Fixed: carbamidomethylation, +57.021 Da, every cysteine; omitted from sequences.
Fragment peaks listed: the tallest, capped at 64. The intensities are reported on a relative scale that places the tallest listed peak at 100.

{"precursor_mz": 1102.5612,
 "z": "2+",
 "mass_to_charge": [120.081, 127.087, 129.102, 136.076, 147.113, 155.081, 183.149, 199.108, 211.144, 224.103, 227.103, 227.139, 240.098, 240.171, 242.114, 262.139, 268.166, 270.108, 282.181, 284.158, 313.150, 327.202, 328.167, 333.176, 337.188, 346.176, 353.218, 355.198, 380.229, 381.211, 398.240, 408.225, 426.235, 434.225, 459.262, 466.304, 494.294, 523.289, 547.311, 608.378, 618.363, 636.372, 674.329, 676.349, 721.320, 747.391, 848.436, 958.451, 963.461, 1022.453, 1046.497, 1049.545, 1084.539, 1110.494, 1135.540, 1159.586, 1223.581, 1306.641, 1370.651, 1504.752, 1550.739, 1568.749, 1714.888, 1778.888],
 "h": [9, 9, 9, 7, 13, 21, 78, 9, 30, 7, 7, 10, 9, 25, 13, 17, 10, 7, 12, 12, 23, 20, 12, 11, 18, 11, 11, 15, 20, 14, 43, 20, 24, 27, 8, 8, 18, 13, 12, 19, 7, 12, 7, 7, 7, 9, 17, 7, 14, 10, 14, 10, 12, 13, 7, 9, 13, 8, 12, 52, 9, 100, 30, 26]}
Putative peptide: ASGPIPLPTFLM(ox)DTAEITADK
Confidence: 0.99
Could also be: none close
PTMs: oxidation on M12
Neutral mass: 2203.108 Da
Fragment assignments:
imm(F): 120.081
y1-H2O: 129.102
y1: 147.113
internal SGP-H2O: 224.103
internal SGP: 242.114
y2: 262.139
internal GPI: 268.166
b4: 313.150
internal PTF-H2O: 328.167
y3: 333.176
internal PTF: 346.176
internal SGPI: 355.198
a5: 398.240
b5-H2O: 408.225
b5: 426.235
y4: 434.225
internal LPTF: 459.262
b6: 523.289
y5: 547.311
a7: 608.378
b7-H2O: 618.363
b7: 636.372
y6: 676.349
internal PTFLM(ox)D: 721.320
y7: 747.391
y8: 848.436
y9: 963.461
y10-CH4SO: 1046.497
y10: 1110.494
y11-CH4SO: 1159.586
y11: 1223.581
y12: 1370.651
y14-CH4SO: 1504.752
y14-H2O: 1550.739
y14: 1568.749
y16-CH4SO: 1714.888
y16: 1778.888

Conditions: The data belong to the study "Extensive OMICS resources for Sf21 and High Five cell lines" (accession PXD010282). Organisms in this study: Spodoptera frugiperda and Trichoplusia ni. Recorded for this sample: strain: Sf21; material: cells; extract: tryptic peptides, high pH reversed-phase prefractionated; method: MaxQuant Andromeda peak list, HCD FTMS. Proteins were cut into peptides with trypsin. Fragment peaks have been charge-reduced to 1+ wherever their charge could be determined.